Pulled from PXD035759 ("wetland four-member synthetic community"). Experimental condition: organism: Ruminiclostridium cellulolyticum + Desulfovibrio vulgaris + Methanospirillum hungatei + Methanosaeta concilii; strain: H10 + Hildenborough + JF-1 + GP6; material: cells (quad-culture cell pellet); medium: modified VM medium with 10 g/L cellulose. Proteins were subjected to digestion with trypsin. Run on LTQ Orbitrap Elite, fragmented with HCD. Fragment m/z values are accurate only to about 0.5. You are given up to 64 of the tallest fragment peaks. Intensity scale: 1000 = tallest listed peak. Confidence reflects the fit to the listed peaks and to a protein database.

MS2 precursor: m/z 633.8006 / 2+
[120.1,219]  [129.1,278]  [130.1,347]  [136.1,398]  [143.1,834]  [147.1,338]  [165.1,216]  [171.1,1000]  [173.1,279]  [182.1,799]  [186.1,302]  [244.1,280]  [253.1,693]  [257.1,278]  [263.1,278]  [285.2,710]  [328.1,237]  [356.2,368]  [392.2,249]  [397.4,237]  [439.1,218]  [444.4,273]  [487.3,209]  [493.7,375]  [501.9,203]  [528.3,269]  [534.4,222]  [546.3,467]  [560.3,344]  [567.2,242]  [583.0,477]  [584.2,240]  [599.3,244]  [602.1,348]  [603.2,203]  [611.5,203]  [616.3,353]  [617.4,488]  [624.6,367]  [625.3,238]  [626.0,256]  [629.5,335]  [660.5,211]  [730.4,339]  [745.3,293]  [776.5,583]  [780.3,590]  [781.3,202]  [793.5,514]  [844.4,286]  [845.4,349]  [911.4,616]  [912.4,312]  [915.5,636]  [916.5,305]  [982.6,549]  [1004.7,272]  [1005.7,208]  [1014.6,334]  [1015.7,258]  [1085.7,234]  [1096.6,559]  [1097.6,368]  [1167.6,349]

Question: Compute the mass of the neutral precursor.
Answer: With 1.00728 as the proton mass, (m/z − 1.00728) × 2 = 1265.587 Da.

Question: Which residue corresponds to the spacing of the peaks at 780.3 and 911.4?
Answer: gap=131.1; residue=methionine (M); residue mass=131.0

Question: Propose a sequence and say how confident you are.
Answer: VANAMYAHGVAY (secure)

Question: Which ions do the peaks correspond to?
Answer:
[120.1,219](?)  [129.1,278](?)  [130.1,347](?)  [136.1,398](imm Y)  [143.1,834](a(2))  [147.1,338](?)  [165.1,216](y(1)-17)  [171.1,1000](b(2))  [173.1,279](?)  [182.1,799](y(1))  [186.1,302](?)  [244.1,280](?)  [253.1,693](y(2))  [257.1,278](a(3))  [263.1,278](?)  [285.2,710](b(3))  [328.1,237](a(4))  [356.2,368](b(4))  [392.2,249](y(4)-17)  [397.4,237](?)  [439.1,218](?)  [444.4,273](?)  [487.3,209](b(5))  [493.7,375](?)  [501.9,203](?)  [528.3,269](y(5)-18)  [534.4,222](?)  [546.3,467](y(5))  [560.3,344](?)  [567.2,242](?)  [583.0,477](?)  [584.2,240](?)  [599.3,244](y(6)-18)  [602.1,348](?)  [603.2,203](?)  [611.5,203](?)  [616.3,353](?)  [617.4,488](y(6))  [624.6,367](prec-18^2)  [625.3,238](?)  [626.0,256](?)  [629.5,335](?)  [660.5,211](?)  [730.4,339](?)  [745.3,293](?)  [776.5,583](?)  [780.3,590](y(7))  [781.3,202](y(7)+i)  [793.5,514](?)  [844.4,286](?)  [845.4,349](?)  [911.4,616](y(8))  [912.4,312](y(8)+i)  [915.5,636](b(9))  [916.5,305](b(9)+i)  [982.6,549](y(9))  [1004.7,272](?)  [1005.7,208](?)  [1014.6,334](b(10))  [1015.7,258](b(10)+i)  [1085.7,234](b(11))  [1096.6,559](y(10))  [1097.6,368](y(10)+i)  [1167.6,349](y(11))

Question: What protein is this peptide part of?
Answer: Glutamate dehydrogenase (Ccel_2430, B8I5M4, Ruminiclostridium cellulolyticum), residues 434 to 445.